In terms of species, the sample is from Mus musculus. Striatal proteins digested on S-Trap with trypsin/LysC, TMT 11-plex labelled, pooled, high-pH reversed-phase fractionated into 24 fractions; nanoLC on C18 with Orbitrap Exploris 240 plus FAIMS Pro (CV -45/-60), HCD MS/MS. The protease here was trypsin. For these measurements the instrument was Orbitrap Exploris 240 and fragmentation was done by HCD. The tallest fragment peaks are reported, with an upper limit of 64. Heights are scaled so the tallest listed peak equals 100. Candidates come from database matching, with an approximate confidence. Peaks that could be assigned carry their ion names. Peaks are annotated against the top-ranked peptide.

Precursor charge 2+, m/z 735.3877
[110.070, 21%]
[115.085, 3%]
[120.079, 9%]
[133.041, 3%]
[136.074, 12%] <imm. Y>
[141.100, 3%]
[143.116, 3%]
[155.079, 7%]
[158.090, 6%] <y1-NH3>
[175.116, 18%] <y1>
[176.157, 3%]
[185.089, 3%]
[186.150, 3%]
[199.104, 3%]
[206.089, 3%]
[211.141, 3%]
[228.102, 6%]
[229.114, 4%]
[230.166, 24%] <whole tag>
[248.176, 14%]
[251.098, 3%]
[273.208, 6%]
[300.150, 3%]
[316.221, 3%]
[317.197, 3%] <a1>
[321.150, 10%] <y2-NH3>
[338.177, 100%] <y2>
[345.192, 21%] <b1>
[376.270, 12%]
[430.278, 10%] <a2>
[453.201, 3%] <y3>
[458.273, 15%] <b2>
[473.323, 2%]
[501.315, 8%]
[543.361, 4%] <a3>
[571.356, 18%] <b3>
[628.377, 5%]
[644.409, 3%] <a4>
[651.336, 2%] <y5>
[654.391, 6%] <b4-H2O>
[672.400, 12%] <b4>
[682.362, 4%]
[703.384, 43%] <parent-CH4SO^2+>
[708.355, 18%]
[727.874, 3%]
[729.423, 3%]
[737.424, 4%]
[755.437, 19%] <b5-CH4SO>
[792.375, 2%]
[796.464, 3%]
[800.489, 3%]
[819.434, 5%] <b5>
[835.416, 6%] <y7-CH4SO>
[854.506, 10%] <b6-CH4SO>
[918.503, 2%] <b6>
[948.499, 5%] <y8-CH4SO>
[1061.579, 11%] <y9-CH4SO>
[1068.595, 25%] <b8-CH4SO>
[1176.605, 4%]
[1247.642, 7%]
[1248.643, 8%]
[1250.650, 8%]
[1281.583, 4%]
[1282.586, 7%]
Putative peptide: [+229.1629]-DLLTM[+15.9949]VVDYR
Confidence: 99%
Mods: a TMT 6/10/11-plex tag on the N-terminus and oxidation on M5 | Molecular formula: C62[13C]4H109N14[15N]O20S | Matched intensity: 65% | Bond coverage: 9 of 9 | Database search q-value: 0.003 | Termini: one end was not made by the enzyme